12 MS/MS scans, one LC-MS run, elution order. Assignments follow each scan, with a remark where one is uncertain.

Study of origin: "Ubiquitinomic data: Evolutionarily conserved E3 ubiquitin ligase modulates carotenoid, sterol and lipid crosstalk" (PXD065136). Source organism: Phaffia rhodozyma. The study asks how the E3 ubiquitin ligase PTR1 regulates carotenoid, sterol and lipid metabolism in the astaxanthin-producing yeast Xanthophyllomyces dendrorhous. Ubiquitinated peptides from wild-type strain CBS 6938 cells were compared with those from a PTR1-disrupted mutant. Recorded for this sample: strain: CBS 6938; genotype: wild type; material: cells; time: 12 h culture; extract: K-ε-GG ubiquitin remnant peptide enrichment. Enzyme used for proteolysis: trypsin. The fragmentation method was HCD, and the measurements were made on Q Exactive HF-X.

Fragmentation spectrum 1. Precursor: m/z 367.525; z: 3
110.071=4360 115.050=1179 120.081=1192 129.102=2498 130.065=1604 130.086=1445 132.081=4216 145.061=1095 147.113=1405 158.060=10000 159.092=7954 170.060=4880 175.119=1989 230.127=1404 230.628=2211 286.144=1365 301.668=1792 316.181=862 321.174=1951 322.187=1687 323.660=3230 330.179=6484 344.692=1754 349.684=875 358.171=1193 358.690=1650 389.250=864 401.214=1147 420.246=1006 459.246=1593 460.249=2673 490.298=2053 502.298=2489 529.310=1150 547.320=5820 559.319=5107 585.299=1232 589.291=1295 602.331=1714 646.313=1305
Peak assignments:
* 110.071 = H immonium
* 129.102 = y1-H2O+
* 321.174 = y3+
* 344.692 = y6++
* 130.086 = y1-NH3+
* 147.113 = y1+
* 120.081 = F immonium
Top hit: HQFNRPSSK
Probability correct: 60%
Runners-up: something else (confidence 40%)

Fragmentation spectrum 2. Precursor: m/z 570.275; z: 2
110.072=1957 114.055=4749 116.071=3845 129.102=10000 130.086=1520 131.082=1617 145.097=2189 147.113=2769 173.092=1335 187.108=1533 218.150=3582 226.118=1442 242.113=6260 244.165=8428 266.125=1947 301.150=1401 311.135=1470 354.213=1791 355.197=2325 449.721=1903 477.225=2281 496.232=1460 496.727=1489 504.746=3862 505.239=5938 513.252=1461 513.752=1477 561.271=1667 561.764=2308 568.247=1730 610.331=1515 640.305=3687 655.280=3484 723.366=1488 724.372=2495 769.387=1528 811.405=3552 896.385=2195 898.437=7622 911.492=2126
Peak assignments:
* 129.102 = y1-H2O+
* 244.165 = y2+
* 898.437 = y8+
* 242.113 = b2+
* 505.239 = y9-NH3++
* 114.055 = b1+
* 504.746 = y9-H2O++
* 811.405 = y7+
* 147.113 = y1+
* 724.372 = y6+
* 355.197 = y3-NH3+
* 561.764 = parent-NH3++
* 896.385 = b8+
* 110.072 = H immonium
* 266.125 = internal HQ
* 449.721 = y8++
* 354.213 = y3-H2O+
* 561.271 = parent-H2O++
* 130.086 = y1-NH3+
* 610.331 = y5+
* 513.752 = y9++
* 311.135 = b3-H2O+
* 226.118 = internal QP
* 301.150 = a3+
Top hit: [Acetyl]-AQSSNTHQPK
Probability correct: 99%
Runners-up: none in contention
Theoretical neutral mass: 1138.5367 Da

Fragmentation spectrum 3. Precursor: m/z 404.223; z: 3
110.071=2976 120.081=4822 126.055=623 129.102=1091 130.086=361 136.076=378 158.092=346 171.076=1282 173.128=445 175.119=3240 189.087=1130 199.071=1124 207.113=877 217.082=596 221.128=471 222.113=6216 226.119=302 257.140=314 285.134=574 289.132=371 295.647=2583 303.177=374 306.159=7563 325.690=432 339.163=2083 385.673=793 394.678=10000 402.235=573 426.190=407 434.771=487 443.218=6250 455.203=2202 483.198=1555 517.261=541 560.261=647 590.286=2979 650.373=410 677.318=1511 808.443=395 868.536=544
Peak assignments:
* 175.119 = y1+
* 110.071 = H immonium
* 325.690 = y6++
* 650.373 = y6+
* 808.443 = y8+
* 303.177 = y9+++
* 158.092 = y1-NH3+
Top hit: TTTVASPAAHVR
Probability correct: 90%
Runners-up: none in contention
Theoretical neutral mass: 1209.6466 Da

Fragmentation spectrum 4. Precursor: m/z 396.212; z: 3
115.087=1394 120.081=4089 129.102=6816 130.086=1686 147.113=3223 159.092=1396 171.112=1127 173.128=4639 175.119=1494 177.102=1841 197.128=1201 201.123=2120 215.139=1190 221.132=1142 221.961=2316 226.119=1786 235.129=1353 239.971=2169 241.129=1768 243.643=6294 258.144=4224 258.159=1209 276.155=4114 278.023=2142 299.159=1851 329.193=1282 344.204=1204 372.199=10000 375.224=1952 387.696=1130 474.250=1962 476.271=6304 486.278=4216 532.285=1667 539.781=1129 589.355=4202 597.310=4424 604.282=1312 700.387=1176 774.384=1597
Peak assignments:
* 774.384 = y7+
* 175.119 = y1+
* 387.696 = y7++
* 171.112 = b2+
Top hit: IGELGAGDGK[GG]R
Probability correct: 90%
Runners-up: none in contention
Theoretical neutral mass: 1185.6102 Da

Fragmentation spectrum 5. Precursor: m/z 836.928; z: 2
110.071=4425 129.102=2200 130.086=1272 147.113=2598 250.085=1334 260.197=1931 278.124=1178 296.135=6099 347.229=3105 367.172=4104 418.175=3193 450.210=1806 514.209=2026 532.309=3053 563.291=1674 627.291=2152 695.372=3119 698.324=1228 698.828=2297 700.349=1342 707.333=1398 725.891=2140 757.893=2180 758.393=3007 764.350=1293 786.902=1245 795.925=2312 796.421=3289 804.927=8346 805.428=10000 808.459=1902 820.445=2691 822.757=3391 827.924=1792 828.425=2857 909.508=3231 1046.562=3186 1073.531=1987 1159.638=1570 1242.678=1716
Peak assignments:
* 805.428 = parent-CH4SO++ M+1
* 804.927 = parent-CH4SO++
* 296.135 = b3+
* 110.071 = H immonium
* 367.172 = b4+
* 909.508 = y8+
* 1046.562 = y9+
* 695.372 = y6+
* 347.229 = y3+
* 532.309 = y5+
* 758.393 = y13++ M+1
* 828.425 = parent-H2O++ M+1
* 147.113 = y1+
* 129.102 = y1-H2O+
* 757.893 = y13++
* 627.291 = b6+
* 725.891 = y13-CH4SO++
* 514.209 = b5+
* 260.197 = y2+
* 808.459 = y7+
* 450.210 = b5-CH4SO+
* 827.924 = parent-H2O++
* 1242.678 = y11-CH4SO+
* 563.291 = b6-CH4SO+
* 1159.638 = y10+
* 707.333 = b13++
* 700.349 = b7-CH4SO+
* 764.350 = b7+
* 130.086 = y1-NH3+
* 698.324 = b13-H2O++
* 278.124 = b3-H2O+
Top hit: TGHAM[Oxidation]LHTLYGQSLK
Probability correct: 99%
Runners-up: none in contention
Theoretical neutral mass: 1671.8403 Da

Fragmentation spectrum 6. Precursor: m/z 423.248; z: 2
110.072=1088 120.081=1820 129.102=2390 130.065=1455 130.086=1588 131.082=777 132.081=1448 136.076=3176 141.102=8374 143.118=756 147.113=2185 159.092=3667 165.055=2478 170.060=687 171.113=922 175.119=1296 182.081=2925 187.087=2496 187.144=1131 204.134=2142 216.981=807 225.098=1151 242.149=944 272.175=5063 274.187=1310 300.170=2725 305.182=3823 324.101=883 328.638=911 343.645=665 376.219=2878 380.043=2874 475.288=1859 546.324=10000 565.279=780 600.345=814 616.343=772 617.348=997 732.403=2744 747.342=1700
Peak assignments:
* 546.324 = y6+
* 272.175 = a2+
* 305.182 = y3+
* 159.092 = W immonium
* 376.219 = y4+
* 732.403 = y7+
* 300.170 = b2+
* 129.102 = y1-H2O+
* 147.113 = y1+
* 204.134 = y2+
* 475.288 = y5+
* 130.086 = y1-NH3+
* 242.149 = internal AVA
* 171.113 = internal AV
* 143.118 = internal AV-CO
Top hit: LWAVATGK
Probability correct: 99%
Runners-up: none in contention
Theoretical neutral mass: 844.4807 Da

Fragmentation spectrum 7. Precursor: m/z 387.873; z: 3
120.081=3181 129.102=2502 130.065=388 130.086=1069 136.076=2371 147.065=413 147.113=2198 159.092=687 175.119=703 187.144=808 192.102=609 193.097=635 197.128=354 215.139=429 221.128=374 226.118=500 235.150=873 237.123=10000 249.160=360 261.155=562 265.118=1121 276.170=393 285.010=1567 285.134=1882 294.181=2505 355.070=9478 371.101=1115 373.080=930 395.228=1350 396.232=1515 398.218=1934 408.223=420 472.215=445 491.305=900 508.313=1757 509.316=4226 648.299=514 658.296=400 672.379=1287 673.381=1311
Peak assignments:
* 120.081 = F immonium
* 129.102 = y1-H2O+
* 147.113 = y1+
* 398.218 = b3+
* 285.134 = b2+
* 130.086 = y1-NH3+
* 261.155 = y2+
* 648.299 = y5-NH3+
* 408.223 = y3+
Top hit: FHIVQEFNK
Probability correct: 98%
Runners-up: none in contention
Theoretical neutral mass: 1160.5978 Da

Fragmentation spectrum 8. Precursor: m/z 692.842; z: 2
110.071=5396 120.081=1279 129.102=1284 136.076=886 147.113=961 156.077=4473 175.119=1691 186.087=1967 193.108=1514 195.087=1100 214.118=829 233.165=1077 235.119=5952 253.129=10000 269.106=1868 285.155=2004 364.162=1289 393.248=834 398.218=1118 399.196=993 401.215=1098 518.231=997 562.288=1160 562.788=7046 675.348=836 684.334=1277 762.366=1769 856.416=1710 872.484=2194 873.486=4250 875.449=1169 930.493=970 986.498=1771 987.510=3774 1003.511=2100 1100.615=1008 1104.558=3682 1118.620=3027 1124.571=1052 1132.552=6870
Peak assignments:
* 856.416 = y7+
* 129.102 = y1-H2O+
* 120.081 = F immonium
* 684.334 = parent-NH3++
* 147.113 = y1+
* 136.076 = Y immonium
* 393.248 = y3+
Top hit: VSENVNDAYFVK
Probability correct: 90%
Runners-up: none in contention
Theoretical neutral mass: 1383.6670 Da

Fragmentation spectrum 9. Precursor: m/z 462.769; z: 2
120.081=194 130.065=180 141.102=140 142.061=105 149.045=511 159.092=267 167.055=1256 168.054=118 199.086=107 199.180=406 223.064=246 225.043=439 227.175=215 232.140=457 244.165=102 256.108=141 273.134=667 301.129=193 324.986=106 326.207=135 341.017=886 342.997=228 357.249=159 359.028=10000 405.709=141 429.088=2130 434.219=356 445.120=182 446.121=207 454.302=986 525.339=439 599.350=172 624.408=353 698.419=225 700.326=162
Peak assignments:
* 454.302 = y4+
* 273.134 = a2+
* 525.339 = y5+
* 624.408 = y6+
* 159.092 = W immonium
* 301.129 = b2+
* 357.249 = y3+
Top hit: NWVAPPLK
Probability correct: 90%
Runners-up: none in contention
Theoretical neutral mass: 923.5229 Da

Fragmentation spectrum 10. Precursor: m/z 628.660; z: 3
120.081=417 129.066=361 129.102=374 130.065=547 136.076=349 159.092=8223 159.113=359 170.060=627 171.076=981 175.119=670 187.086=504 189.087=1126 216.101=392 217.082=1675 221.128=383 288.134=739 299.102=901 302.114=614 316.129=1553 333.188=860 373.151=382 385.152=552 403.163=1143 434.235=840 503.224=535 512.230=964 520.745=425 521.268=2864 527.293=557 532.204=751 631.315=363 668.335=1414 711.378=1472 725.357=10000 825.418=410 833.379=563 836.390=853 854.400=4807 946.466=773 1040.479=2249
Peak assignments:
* 521.268 = b9-H2O++
* 711.378 = y7+
* 946.466 = b8+
* 175.119 = y1+
* 833.379 = b7+
* 527.293 = y5+
* 825.418 = y8+
* 221.128 = b4-NH3++
Top hit: TLSRDEMLLNPSPTGPR
Probability correct: 90%
Runners-up: none in contention
Theoretical neutral mass: 1882.9571 Da
Likely interfering peptide: TDWEGFSTGTR, charge 2, m/z 628.78; its peaks: b2+ 217.082, y3+ 333.188, b3+ 403.163, y4+ 434.235, b4+ 532.204, y6+ 668.335, y7+ 725.357, y8+ 854.400, y9+ 1040.479

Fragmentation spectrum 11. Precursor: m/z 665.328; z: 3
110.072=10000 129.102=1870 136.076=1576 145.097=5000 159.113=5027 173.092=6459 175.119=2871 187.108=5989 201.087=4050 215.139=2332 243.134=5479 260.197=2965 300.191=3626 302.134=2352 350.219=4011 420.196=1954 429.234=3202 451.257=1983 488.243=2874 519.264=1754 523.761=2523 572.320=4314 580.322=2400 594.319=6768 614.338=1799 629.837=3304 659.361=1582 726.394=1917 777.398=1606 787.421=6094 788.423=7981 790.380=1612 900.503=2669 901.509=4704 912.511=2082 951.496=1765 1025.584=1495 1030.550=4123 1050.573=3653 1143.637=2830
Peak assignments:
* 110.072 = H immonium
* 173.092 = b2+
* 145.097 = a2+
* 260.197 = y2+
* 302.134 = b3+
* 129.102 = y1-H2O+
* 790.380 = y12++
Top hit: TAELLFEHC[Carbamidomethyl]KNEFDIK
Probability correct: 90%
Runners-up: none in contention
Theoretical neutral mass: 1992.9615 Da
Likely interfering peptide: SVLEIGAFHSIR, charge 2, m/z 664.87; its peaks: y1+ 175.119, b2+ 187.108, b3+ 300.191, b4+ 429.234, y5+ 659.361, y7+ 787.421, y8+ 900.503

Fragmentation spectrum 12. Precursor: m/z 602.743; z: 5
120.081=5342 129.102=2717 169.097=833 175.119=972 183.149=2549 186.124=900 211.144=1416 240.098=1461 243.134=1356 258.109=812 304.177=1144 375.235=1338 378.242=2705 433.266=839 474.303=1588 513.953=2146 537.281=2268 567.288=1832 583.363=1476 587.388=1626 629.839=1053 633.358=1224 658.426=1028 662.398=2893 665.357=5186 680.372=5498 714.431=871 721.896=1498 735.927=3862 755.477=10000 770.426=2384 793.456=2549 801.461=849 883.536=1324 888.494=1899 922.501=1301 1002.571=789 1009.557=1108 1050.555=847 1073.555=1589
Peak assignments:
* 120.081 = F immonium
* 665.357 = y11++
* 735.927 = b13++
* 662.398 = b12++
* 183.149 = internal PL-CO
* 770.426 = y13++
* 537.281 = y8++
* 513.953 = y13+++
* 888.494 = b8+
* 1073.555 = y8+
* 721.896 = y12++
* 583.363 = internal PKPLF
* 211.144 = internal PL
* 633.358 = y11-CH4SO++
* 304.177 = b2+
* 1009.557 = y8-CH4SO+
* 629.839 = y10++
* 175.119 = y1+
* 186.124 = internal GK
* 714.431 = b6+
* 801.461 = b7+
Top hit: FRPLSLSSPKPLFPIAGKPM[Oxidation]IYHQIR
Probability correct: 90%
Runners-up: none in contention
Theoretical neutral mass: 3008.6786 Da
Likely interfering peptide: THGASLLLEQPALVVTR, charge 3, m/z 602.35; its peaks: y3+ 375.235, y4+ 474.303, b6+ 567.288, y5+ 587.388, y6+ 658.426, b7+ 680.372, y7+ 755.477, b8+ 793.456, y8+ 883.536, b9+ 922.501, b10+ 1050.555